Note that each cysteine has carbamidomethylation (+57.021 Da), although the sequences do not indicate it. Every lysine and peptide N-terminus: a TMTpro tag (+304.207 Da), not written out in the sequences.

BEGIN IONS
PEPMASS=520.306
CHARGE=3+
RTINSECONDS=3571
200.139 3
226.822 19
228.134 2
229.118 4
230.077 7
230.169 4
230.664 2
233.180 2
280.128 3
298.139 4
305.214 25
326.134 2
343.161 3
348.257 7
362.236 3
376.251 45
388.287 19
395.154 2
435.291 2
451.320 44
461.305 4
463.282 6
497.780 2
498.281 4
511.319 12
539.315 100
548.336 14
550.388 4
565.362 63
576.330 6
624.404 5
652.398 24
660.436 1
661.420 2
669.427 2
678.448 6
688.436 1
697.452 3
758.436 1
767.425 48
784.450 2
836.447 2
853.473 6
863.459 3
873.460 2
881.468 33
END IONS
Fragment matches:
m/z 451.320: y1 +K
m/z 565.362: y2 +N
m/z 678.448: y3 +L
m/z 376.251: b1 +A
m/z 539.315: b2 +Y
m/z 652.398: b3 +I
m/z 767.425: b4 +D
m/z 881.468: b5 +N
m/z 548.336: y2-NH3
m/z 660.436: y3-H2O
m/z 661.420: y3-NH3
m/z 863.459: b5-H2O
m/z 348.257: a1
m/z 511.319: a2
m/z 624.404: a3
m/z 853.473: a5
m/z 200.139: internal-NL-CO
m/z 228.134: internal-NL
m/z 229.118: internal-ID
m/z 230.077: internal-DN
m/z 343.161: internal-IDN
m/z 305.214: cleaved tag
Match: AYIDNLNK (likely); else AYLDNLNK (long shot)
Neutral mass: 1557.896 Da

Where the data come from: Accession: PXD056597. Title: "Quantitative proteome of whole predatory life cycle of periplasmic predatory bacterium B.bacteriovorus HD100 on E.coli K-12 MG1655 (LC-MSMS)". Sample: Bdellovibrio bacteriovorus HD100. Recorded for this sample: strain: HD100 and K-12 MG1655; material: cell pellet; genotype: wild type; medium: Ca/HEPES buffer. The proteins had been digested by trypsin. Instrument used: Orbitrap Fusion Lumos.